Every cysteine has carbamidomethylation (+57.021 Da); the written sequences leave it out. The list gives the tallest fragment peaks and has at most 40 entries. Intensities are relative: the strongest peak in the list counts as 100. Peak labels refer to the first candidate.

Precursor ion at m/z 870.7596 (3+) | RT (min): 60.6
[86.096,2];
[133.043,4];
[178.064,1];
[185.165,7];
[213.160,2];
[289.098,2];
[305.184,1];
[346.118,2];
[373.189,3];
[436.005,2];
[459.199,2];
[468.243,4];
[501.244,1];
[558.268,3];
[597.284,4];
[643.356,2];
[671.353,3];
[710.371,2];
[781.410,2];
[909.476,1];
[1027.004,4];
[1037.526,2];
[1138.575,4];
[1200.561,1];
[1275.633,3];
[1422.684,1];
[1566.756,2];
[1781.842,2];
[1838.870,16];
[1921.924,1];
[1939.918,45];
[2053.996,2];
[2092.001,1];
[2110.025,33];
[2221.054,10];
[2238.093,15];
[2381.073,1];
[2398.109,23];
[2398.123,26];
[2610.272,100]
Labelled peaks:
305.184,y3 +GTK
468.243,y4 +Y
597.284,y5 +E
710.371,y6 +I
781.410,y7 +A
909.476,y8 +Q
1037.526,y9 +Q
1138.575,y10 +T
1275.633,y11 +H
1422.684,y12 +F
1566.756,y14 +GS
1781.842,y16 +SQ
1838.870,y17 +G
1939.918,y18 +T
1027.004,y19^2 +I
2110.025,y20 +G
2238.093,y21 +Q
2398.109,y22 +C
213.160,b2 +VI
373.189,b3 +C
501.244,b4 +Q
558.268,b5 +G
671.353,b6 +I
1921.924,y18-H2O
2092.001,y20-H2O
2221.054,y21-NH3
2381.073,y22-NH3
185.165,a2
643.356,a6
2610.272,precursor
289.098,int. CQ
346.118,int. CQG
459.199,int. ICQG
86.096,L/I immonium
133.043,C(cam) immonium
Suggested sequence: VICQGITGSQGSFHTQQAIEYGTK (confidence 0.50) / VICQGITGSQGSFHTQQALEYGTK (confidence 0.50)
These differ only by I and L, which have the same mass.

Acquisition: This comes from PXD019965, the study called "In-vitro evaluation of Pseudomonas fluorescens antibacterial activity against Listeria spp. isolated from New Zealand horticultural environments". Species: Pseudomonas fluorescens. Experimental condition: material: cells; medium: BHI broth; time: 24 h growth; extract: whole-cell lysate, tryptic digest. The protease here was trypsin. Measured on TripleTOF 6600.